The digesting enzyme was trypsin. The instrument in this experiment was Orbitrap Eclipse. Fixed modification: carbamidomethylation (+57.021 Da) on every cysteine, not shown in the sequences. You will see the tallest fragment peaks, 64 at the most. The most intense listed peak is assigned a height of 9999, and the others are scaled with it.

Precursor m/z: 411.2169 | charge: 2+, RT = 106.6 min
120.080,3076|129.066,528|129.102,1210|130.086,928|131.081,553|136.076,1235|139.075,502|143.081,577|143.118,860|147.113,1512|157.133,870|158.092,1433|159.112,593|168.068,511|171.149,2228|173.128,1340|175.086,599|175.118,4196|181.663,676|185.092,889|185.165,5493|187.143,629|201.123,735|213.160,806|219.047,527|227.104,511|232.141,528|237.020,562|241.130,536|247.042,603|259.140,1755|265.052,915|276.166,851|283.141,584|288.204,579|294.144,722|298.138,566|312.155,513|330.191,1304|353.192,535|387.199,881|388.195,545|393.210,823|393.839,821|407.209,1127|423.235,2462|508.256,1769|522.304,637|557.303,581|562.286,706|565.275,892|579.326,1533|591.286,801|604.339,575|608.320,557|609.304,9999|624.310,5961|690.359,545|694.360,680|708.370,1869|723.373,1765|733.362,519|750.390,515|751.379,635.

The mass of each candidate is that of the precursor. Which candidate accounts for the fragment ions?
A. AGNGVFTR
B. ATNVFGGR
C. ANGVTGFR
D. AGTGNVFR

A; AGNGVFTR. Matched b and y ion counts: 7 for A, 3 for B, 3 for C and 3 for D.

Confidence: 99%
Fragment annotation: y1 = 175.118, imm. F = 120.080, y3 = 423.235, y2-NH3 = 259.140, y5 = 579.326, y1-NH3 = 158.092, y2 = 276.166, y4 = 522.304, b2 = 129.066, y7-NH3 = 733.362, y7 = 750.390